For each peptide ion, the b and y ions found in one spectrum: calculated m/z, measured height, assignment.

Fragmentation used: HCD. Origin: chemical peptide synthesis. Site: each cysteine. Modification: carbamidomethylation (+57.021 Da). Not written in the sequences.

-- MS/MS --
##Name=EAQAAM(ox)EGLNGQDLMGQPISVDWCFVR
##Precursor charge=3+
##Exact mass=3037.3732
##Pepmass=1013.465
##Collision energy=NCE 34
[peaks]
175.119 / 528 <y1>
329.146 / 185 <b3>
400.183 / 165 <b4>
471.220 / 185 <b5>
975.964 / 463 <y16²⁺>
1284.588 / 999 <y22²⁺>
1320.106 / 357 <y23²⁺>
1575.678 / 205 <b15>
1594.750 / 438 <y13>

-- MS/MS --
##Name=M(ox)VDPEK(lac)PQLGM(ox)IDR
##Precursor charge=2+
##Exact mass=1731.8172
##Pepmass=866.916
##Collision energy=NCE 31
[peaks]
175.119 / 327 <y1>
247.111 / 480 <b2>
290.146 / 27 <y2>
362.138 / 506 <b3>
403.230 / 56 <y3>
459.191 / 32 <b4>
507.234 / 59 <b8²⁺>
550.265 / 16 <y4>
573.303 / 74 <y9²⁺>
588.233 / 92 <b5>
607.287 / 127 <y5>
665.805 / 74 <b11²⁺>
686.350 / 238 <y11²⁺>
720.371 / 99 <y6>
722.347 / 9 <b12²⁺>
743.864 / 68 <y12²⁺>
788.349 / 166 <b6>
945.482 / 999 <y8>
1126.545 / 26 <b9>
1145.598 / 70 <y9>
1330.602 / 21 <b11>
1371.694 / 227 <y11>
1486.721 / 91 <y12>

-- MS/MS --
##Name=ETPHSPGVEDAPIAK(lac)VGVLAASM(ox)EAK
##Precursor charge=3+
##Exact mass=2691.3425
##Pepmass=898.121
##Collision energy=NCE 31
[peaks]
147.113 / 187 <y1>
218.150 / 28 <y2>
231.098 / 66 <b2>
325.151 / 12 <b6²⁺>
362.171 / 32 <y7²⁺>
465.209 / 29 <b4>
468.247 / 49 <y9²⁺>
494.228 / 136 <y4>
525.230 / 29 <b10²⁺>
546.292 / 18 <y11²⁺>
552.241 / 60 <b5>
560.749 / 72 <b11²⁺>
581.260 / 260 <y5>
609.275 / 135 <b12²⁺>
646.350 / 46 <y12²⁺>
652.297 / 192 <y6>
665.817 / 99 <b13²⁺>
701.336 / 54 <b14²⁺>
723.334 / 673 <y7>
801.394 / 151 <b15²⁺>
805.384 / 56 <b8>
836.418 / 420 <y8>
850.928 / 57 <b16²⁺>
879.439 / 113 <b17²⁺>
928.973 / 34 <b18²⁺>
934.427 / 68 <b9>
935.487 / 225 <y9>
985.515 / 5 <b19²⁺>
992.508 / 999 <y10>
1022.535 / 12 <y20²⁺>
1091.577 / 202 <y11>
1120.491 / 250 <b11>
1273.626 / 37 <b25²⁺>
1291.693 / 21 <y12>
1330.627 / 109 <b13>
1362.730 / 5 <y13>
1401.664 / 116 <b14>
1572.867 / 14 <y15>
1856.939 / 22 <b18>

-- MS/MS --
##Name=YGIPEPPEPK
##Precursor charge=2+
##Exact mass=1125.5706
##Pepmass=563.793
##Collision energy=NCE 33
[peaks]
147.113 / 35 <y1>
221.092 / 199 <b2>
244.166 / 132 <y2>
284.160 / 52 <y5²⁺>
334.176 / 22 <b3>
373.208 / 6 <y3>
397.208 / 200 <y7²⁺>
453.750 / 9 <y8²⁺>
470.261 / 64 <y4>
567.314 / 999 <y5>
657.324 / 4 <b6>
696.356 / 42 <y6>
793.409 / 516 <y7>
906.493 / 11 <y8>
963.515 / 34 <y9>

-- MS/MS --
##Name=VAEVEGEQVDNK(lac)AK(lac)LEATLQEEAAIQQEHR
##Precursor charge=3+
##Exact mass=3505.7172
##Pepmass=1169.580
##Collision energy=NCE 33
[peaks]
171.113 / 734 <b2>
175.119 / 467 <y1>
300.155 / 999 <b3>
312.178 / 432 <y2>
569.279 / 258 <y4>
697.338 / 316 <y5>
952.496 / 345 <y8>
1081.538 / 460 <y9>
1210.581 / 445 <y10>
1338.640 / 562 <y11>
1451.724 / 371 <y12>
1552.771 / 319 <y13>
1752.851 / 440 <y15>

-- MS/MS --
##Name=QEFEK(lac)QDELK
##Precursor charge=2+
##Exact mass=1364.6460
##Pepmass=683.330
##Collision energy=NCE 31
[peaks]
147.113 / 945 <y1>
258.108 / 446 <b2>
260.197 / 740 <y2>
389.239 / 181 <y3>
405.177 / 172 <b3>
416.724 / 54 <y6²⁺>
481.245 / 70 <y7²⁺>
504.266 / 536 <y4>
534.219 / 50 <b4>
554.780 / 212 <y8²⁺>
632.325 / 617 <y5>
832.441 / 999 <y6>
862.394 / 34 <b6>
961.484 / 602 <y7>
1106.464 / 26 <b8>
1108.552 / 603 <y8>
1237.595 / 79 <y9>

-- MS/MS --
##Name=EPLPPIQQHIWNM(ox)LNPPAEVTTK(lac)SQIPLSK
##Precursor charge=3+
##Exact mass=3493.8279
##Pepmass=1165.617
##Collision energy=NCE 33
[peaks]
147.113 / 214 <y1>
227.103 / 725 <b2>
234.145 / 245 <y2>
444.282 / 999 <y4>
557.366 / 139 <y5>
772.456 / 124 <y7>
834.464 / 389 <y15²⁺>
1111.557 / 110 <b19²⁺>
1174.668 / 121 <y10>
1273.736 / 95 <y11>
1570.869 / 112 <y14>
1667.921 / 182 <y15>

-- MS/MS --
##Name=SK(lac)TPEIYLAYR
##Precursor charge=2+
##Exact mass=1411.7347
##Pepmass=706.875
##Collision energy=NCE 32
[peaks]
175.119 / 276 <y1>
288.155 / 693 <b2>
338.182 / 47 <y2>
389.203 / 643 <b3>
409.219 / 151 <y3>
464.250 / 19 <y7²⁺>
502.769 / 19 <b8²⁺>
512.777 / 93 <y8²⁺>
522.303 / 45 <y4>
538.287 / 16 <b9²⁺>
563.301 / 42 <y9²⁺>
685.367 / 271 <y5>
728.383 / 20 <b6>
798.451 / 182 <y6>
927.493 / 144 <y7>
1024.546 / 999 <y8>
1125.594 / 405 <y9>
1325.710 / 5 <y10>